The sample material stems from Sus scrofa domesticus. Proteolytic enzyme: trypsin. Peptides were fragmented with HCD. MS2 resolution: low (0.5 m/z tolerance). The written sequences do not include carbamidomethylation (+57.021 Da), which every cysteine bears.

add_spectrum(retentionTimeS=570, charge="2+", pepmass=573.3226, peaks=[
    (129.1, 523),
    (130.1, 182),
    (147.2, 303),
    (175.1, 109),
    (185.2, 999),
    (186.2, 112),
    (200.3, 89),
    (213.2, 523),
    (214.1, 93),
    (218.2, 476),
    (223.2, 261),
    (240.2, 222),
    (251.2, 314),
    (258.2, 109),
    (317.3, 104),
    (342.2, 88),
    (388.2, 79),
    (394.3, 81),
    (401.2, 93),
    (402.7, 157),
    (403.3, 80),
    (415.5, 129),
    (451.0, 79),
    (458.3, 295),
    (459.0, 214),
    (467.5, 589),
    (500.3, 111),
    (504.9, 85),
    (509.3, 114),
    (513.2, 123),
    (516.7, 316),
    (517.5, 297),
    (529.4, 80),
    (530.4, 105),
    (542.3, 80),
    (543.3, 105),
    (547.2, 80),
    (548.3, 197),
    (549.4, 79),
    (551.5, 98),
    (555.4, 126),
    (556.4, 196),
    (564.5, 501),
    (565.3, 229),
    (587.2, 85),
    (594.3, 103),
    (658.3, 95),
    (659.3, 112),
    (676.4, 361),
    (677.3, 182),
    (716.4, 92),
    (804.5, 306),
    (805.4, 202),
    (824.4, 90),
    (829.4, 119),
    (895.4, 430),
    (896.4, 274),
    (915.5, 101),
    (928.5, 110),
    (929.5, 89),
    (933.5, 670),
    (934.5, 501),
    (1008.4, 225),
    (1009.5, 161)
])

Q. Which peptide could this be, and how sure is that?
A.
#1 LVEKQCAVAK | 0.99

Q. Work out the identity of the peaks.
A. 147.2 [y1+ +K], 218.2 [y2+ +A], 317.3 [y3+ +V], 388.2 [y4+ +A], 548.3 [y5+ +C], 676.4 [y6+ +Q], 804.5 [y7+ +K], 933.5 [y8+ +E], 467.5 [y8++], 516.7 [y9++ +V], 213.2 [b2+ +LV], 342.2 [b3+ +E], 829.4 [b7+], 928.5 [b8+ +V], 129.1 [y1-H2O+], 200.3 [y2-H2O+], 659.3 [y6-NH3+], 915.5 [y8-H2O+], 185.2 [a2+], 564.5 [parent-H2O++], 549.4 [y5+ isotope], 677.3 [y6+ isotope], 805.4 [y7+ isotope], 934.5 [y8+ isotope]

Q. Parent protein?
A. BAR/IMD domain-containing adapter protein 2 (BAIAP2, A0A8D1ZMC7), residues 197 to 206 (not unique: other genes encoding it, 4).

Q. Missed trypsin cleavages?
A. Yes, 1: after K4.

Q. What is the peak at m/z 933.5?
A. The peak at m/z 933.5 is assigned to y8+, which represents the last 8 residues (EKQCAVAK), charge 1+.